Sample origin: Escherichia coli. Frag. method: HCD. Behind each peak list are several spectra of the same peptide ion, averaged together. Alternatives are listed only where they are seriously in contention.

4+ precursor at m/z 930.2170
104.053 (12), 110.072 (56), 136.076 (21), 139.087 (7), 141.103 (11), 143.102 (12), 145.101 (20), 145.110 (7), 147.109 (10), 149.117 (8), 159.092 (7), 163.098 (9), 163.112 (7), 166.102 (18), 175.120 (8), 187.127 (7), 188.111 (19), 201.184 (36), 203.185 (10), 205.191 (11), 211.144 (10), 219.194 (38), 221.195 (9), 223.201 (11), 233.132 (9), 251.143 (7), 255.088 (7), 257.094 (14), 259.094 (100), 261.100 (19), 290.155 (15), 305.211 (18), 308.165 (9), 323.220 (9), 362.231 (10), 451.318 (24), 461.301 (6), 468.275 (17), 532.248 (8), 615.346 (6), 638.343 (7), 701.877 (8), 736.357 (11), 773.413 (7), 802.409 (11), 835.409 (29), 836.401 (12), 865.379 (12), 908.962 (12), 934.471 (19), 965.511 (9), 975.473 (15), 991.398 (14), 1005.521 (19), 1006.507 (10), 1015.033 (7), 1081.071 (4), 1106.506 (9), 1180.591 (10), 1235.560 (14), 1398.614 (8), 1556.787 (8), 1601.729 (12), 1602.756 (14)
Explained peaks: 104.053: immonium M | 110.072: immonium H | 136.076: immonium Y | 175.120: y1 | 305.211: tag ion | 362.231: b1 | 461.301: b2 | 532.248: y5 | 736.357: b4 | 835.409: y8 | 836.401: y16-H2O^2 | 908.962: b11^2 | 934.471: y9 | 965.511: b12^2 | 1005.521: y10 | 1006.507: b13-NH3^2 | 1015.033: b13^2
Peptide call: [iTRAQ8plex]-GVC[Carbamidomethyl]DLADK[iTRAQ8plex]YDALVMVDDSHAVGFVGENGR (0.90)
Modified residues: an iTRAQ 8-plex tag on the N-terminus, carbamidomethylation on C3 and an iTRAQ 8-plex tag on K8; Chemical formula: C146[13C]14H253N43[15N]2O52S2; Calculated mass: 3716.8388 Da; Intensity explained: 29%; Cleavages seen: 11 of 28; Source protein: 2-amino-3-ketobutyrate coenzyme A ligase (kbl, P0AB77); Location: 195-223; Order taken from the database: C3-D4, L5-A11, M14-H19, G22-V24, G25-G28